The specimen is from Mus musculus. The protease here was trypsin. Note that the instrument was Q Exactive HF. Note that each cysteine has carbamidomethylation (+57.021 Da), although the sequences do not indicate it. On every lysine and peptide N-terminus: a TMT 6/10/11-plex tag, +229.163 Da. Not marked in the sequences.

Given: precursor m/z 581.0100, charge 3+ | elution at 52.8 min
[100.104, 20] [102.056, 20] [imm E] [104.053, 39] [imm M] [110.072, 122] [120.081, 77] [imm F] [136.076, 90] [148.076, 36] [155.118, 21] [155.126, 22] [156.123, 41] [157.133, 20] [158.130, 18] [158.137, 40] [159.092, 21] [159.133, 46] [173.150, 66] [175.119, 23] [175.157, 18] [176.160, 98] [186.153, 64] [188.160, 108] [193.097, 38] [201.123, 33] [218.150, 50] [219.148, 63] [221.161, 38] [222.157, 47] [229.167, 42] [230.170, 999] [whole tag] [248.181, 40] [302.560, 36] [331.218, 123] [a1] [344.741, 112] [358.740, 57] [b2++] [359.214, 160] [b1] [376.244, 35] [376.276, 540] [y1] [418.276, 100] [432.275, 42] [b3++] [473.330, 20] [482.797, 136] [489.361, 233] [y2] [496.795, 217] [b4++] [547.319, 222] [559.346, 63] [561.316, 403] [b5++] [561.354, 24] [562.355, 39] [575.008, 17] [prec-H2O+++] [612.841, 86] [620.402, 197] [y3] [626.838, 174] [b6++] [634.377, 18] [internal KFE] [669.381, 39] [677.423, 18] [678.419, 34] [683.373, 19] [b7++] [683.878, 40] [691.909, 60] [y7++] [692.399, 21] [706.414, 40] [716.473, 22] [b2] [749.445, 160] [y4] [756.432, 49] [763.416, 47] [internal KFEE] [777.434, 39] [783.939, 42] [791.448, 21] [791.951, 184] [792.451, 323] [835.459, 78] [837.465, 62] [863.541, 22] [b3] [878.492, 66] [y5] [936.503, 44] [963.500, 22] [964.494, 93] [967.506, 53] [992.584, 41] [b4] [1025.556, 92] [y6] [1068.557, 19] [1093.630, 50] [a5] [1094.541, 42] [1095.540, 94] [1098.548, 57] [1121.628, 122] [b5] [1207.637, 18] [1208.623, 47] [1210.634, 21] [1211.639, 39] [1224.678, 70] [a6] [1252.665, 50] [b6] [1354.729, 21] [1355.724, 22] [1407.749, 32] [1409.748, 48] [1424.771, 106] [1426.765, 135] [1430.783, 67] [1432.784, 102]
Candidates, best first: {"EKFEEMIK": "99%"}
Modifications: only the fixed ones
Molecular formula: C71[13C]12H136N13[15N]3O21S
Protein: T-complex protein 1 subunit epsilon (Cct5, P80316)
Location: 283-290
Species: Mus musculus
Residues the ladder does not order: none